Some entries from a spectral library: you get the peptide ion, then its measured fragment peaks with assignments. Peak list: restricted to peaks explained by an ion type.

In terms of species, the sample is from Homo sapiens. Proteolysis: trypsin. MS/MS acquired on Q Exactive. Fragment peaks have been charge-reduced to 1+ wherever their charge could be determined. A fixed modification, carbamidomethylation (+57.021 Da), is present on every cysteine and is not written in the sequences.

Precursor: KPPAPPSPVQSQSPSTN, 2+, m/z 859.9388
101.072 ... 856 [imm(Q)],
133.061 ... 3321 [y1],
216.098 ... 3956 [y2-18],
217.083 ... 642 [y2-17],
226.155 ... 1717 [b2],
234.109 ... 4686 [y2],
266.151 ... 3060 [int(PPA)],
268.129 ... 3146 [int(PST-18)],
286.140 ... 1703 [int(PST)],
325.189 ... 827 [int(PVQ)],
394.246 ... 2814 [b4],
400.184 ... 864 [y4-18],
401.167 ... 2157 [y4-17],
418.193 ... 10000 [y4],
505.227 ... 2158 [y5],
596.305 ... 1356 [int(PSPVQS)],
657.369 ... 534 [b7-18],
675.384 ... 1056 [b7],
871.496 ... 1197 [b9],
999.558 ... 1283 [b10],
1214.661 ... 2255 [b12],
1283.668 ... 1321 [b13-18],
1301.688 ... 4732 [b13],
1325.635 ... 1114 [y13]
P(correct): 0.99